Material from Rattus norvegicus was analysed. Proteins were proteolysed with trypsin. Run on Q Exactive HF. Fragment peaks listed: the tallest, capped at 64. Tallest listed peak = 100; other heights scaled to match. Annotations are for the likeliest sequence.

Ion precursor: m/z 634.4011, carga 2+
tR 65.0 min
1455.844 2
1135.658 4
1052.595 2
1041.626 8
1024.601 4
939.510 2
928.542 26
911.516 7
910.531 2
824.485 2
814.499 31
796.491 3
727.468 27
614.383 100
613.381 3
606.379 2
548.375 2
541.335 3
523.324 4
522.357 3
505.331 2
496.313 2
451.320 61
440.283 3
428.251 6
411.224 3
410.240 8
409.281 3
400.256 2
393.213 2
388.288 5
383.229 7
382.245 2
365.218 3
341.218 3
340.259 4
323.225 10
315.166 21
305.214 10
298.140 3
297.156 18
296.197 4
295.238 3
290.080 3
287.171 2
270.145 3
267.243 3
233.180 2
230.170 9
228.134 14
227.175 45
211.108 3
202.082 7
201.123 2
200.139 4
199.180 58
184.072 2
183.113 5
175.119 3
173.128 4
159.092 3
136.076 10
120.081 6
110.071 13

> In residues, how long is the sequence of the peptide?
8 residues long.

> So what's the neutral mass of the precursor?
The neutral mass is 1266.788 Da, from (m/z − 1.00728) × 2.

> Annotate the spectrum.
136.076 imm. Y | 173.128 internal SL-CO | 183.113 internal SL-H2O | 184.072 internal NS-H2O | 199.180 a2 | 200.139 internal IN-CO | 201.123 internal SL | 202.082 internal NS | 227.175 b2 | 228.134 internal IN | 297.156 internal INS-H2O | 305.214 tag ion | 315.166 internal INS | 340.259 b3 | 341.218 internal IIN | 428.251 internal IINS | 451.320 y1 | 523.324 b5-H2O | 541.335 b5 | 614.383 y2 | 727.468 y3 | 796.491 y4-H2O | 814.499 y4 | 910.531 y5-H2O | 911.516 y5-NH3 | 928.542 y5 | 1024.601 y6-NH3 | 1041.626 y6

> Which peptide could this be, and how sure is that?
LIINSLYK[+304.2071]
P(correct): 99%
Runners-up: n/a

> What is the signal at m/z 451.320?
Ion y1 is the peak at m/z 451.320: the last residue (K), charge 1+.